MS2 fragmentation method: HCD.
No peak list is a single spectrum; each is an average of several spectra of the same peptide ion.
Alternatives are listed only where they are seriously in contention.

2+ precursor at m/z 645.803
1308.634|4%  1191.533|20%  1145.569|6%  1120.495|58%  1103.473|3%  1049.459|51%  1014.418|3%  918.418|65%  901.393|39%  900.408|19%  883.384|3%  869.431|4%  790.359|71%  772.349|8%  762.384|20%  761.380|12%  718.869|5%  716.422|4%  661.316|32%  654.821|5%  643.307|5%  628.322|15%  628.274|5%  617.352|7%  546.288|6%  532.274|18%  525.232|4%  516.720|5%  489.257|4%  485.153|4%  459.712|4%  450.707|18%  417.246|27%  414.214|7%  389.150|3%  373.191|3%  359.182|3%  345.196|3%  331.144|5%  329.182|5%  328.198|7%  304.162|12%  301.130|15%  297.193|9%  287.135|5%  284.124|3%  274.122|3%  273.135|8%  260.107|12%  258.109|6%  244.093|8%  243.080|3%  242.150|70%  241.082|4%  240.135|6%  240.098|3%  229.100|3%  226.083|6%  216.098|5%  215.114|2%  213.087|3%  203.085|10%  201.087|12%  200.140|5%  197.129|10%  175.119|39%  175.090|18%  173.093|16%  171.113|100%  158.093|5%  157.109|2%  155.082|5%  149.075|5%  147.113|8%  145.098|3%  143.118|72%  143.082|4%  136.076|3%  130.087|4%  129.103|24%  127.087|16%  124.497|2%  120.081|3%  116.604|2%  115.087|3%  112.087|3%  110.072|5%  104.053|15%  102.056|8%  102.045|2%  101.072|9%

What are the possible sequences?
VAAMQEEDIER 0.99

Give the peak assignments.
101.072 -> immonium Q; 102.056 -> immonium E; 104.053 -> immonium M; 112.087 -> immonium R-NH3; 115.087 -> int(AA-CO); 143.082 -> int(AA); 143.118 -> a2; 157.109 -> y1-H2O; 158.093 -> y1-NH3; 171.113 -> b2; 175.090 -> int(AM-CO); 175.119 -> y1; 203.085 -> int(AM); 240.098 -> int(QE-H2O); 242.150 -> b3; 258.109 -> int(QE); 260.107 -> int(MQ); 274.122 -> int(AAM); 287.135 -> y2-NH3; 304.162 -> y2; 331.144 -> int(AMQ); 345.196 -> a4; 373.191 -> b4; 389.150 -> int(MQE); 417.246 -> y3; 450.707 -> y7-H2O^2; 459.712 -> y7^2; 516.720 -> y8-NH3^2; 525.232 -> y8^2; 532.274 -> y4; 643.307 -> y5-H2O; 661.316 -> y5; 772.349 -> y6-H2O; 790.359 -> y6; 900.408 -> y7-H2O; 901.393 -> y7-NH3; 918.418 -> y7; 1049.459 -> y8; 1103.473 -> y9-NH3; 1120.495 -> y9; 1191.533 -> y10

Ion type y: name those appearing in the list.
y1, y2, y3, y4, y5, y6, y7, y8, y9 and y10.

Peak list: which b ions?
b2, b3 and b4.

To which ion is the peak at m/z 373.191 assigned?
At m/z 373.191: b4, corresponding to the first 4 residues (VAAM), charge 1+.